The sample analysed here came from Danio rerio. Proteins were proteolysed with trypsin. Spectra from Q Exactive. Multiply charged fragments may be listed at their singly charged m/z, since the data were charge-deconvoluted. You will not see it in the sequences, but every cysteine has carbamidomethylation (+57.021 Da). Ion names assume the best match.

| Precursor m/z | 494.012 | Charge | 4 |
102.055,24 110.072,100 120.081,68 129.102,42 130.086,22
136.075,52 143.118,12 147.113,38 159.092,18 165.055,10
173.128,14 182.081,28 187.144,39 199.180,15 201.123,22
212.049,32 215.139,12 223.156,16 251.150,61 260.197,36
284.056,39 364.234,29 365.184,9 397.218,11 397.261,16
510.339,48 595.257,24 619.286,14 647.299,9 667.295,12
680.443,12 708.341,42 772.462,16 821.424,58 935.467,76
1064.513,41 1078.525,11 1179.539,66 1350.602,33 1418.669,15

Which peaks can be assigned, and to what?
147.11 y1
260.20 y2
510.34 y4
680.44 y6
595.26 b5
708.34 b6
821.42 b7
935.47 b8
1064.51 b9
1179.54 b10
647.30 b11^2
1350.60 b12
129.10 y1-18
130.09 y1-17
667.30 b12-17^2
223.16 internal LH-28
251.15 internal LH
364.23 internal ILH
102.06 imm E
110.07 imm H

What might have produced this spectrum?
HGERDLINEDNGILHLK (near certain, 99%)

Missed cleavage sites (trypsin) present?
1: after R4.

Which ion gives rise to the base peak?
m/z 110.072 corresponds to imm H, i.e. the immonium ion of histidine.